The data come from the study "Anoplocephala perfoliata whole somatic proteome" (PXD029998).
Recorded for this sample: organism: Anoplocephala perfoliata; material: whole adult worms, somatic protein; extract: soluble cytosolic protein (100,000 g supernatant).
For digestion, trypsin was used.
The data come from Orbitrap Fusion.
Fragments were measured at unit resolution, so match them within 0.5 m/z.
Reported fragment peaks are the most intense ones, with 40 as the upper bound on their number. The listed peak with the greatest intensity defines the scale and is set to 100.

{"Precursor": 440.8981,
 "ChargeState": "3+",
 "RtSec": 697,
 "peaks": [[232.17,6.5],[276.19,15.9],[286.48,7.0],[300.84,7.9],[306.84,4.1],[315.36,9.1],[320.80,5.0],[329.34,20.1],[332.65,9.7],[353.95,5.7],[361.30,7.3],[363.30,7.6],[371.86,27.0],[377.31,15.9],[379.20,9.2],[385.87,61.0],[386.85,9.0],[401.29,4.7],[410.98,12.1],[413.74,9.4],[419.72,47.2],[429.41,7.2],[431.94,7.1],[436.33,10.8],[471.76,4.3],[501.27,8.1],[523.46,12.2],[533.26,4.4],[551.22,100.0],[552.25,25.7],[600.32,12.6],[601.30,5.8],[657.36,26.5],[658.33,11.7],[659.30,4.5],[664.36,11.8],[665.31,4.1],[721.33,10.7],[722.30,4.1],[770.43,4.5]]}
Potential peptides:
  M(ox)KPQVGIN(deam)GFGR | 98%
Modifications: oxidation on M1 and deamidation on N8 | Mass error: +5.2 ppm | Matched intensity: 69% | Neutral mass: 1319.672 Da
Peak annotations: 551.22 -> y5, 385.87 -> b7++, 657.36 -> b6, 552.25 -> y5 isotope, 329.34 -> b6++, 276.19 -> b2, 600.32 -> b5, 523.46 -> y10++, 410.98 -> y8++, 664.36 -> y6, 658.33 -> b6 isotope, 436.33 -> y4, 721.33 -> y7, 332.65 -> y6++, 379.20 -> y3, 501.27 -> b4, 300.84 -> b5++, 232.17 -> y2, 601.30 -> b5 isotope, 770.43 -> b7, 533.26 -> y5-H2O, 471.76 -> b9++, 722.30 -> y7 isotope, 665.31 -> y6 isotope